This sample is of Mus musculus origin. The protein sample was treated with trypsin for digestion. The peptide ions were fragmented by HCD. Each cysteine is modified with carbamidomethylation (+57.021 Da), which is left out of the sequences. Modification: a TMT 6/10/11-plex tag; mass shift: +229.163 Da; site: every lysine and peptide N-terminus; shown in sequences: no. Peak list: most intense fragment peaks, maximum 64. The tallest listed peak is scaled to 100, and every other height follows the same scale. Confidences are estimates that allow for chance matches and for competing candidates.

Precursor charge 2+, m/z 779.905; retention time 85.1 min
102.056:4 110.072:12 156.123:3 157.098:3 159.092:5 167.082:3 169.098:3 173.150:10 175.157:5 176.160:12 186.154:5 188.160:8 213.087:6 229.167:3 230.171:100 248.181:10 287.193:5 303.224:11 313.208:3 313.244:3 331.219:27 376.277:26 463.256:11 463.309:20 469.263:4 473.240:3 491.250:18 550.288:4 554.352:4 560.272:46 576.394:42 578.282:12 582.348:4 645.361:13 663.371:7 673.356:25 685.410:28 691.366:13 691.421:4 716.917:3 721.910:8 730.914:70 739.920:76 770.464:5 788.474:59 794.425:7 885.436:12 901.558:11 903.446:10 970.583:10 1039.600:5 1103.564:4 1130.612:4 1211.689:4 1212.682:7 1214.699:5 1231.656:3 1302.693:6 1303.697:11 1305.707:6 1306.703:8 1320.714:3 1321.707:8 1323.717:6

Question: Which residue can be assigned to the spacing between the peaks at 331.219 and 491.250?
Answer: They sit 160.031 apart, and that matches cysteine (C) with carbamidomethylation (residue mass 160.031).

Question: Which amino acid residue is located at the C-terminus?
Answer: Residue: lysine (K).

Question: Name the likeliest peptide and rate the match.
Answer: TCS[Phospho]LPDLSK
Probability correct: 0.99

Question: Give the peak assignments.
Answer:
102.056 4 ?
110.072 12 ?
156.123 3 ?
157.098 3 ?
159.092 5 ?
167.082 3 ?
169.098 3 ?
173.150 10 ?
175.157 5 ?
176.160 12 ?
186.154 5 ?
188.160 8 ?
213.087 6 PD internal
229.167 3 ?
230.171 100 whole tag
248.181 10 ?
287.193 5 ?
303.224 11 a(1)
313.208 3 ?
313.244 3 ?
331.219 27 b(1)
376.277 26 y(1)
463.256 11 a(2)
463.309 20 y(2)
469.263 4 ?
473.240 3 b(2)-H2O
491.250 18 b(2)
550.288 4 ?
554.352 4 ?
560.272 46 b(3)-H3PO4
576.394 42 y(3)
578.282 12 ?
582.348 4 ?
645.361 13 ?
663.371 7 ?
673.356 25 b(4)-H3PO4
685.410 28 ?
691.366 13 ?
691.421 4 y(4)
716.917 3 ?
721.910 8 ?
730.914 70 parent-H3PO4++
739.920 76 ?
770.464 5 y(5)-H2O
788.474 59 y(5)
794.425 7 ?
885.436 12 b(6)-H3PO4
901.558 11 y(6)
903.446 10 ?
970.583 10 y(7)-H3PO4
1039.600 5 ?
1103.564 4 ?
1130.612 4 y(8)-H3PO4
1211.689 4 ?
1212.682 7 ?
1214.699 5 ?
1231.656 3 ?
1302.693 6 ?
1303.697 11 ?
1305.707 6 ?
1306.703 8 ?
1320.714 3 ?
1321.707 8 ?
1323.717 6 ?

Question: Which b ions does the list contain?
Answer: b1 and b2.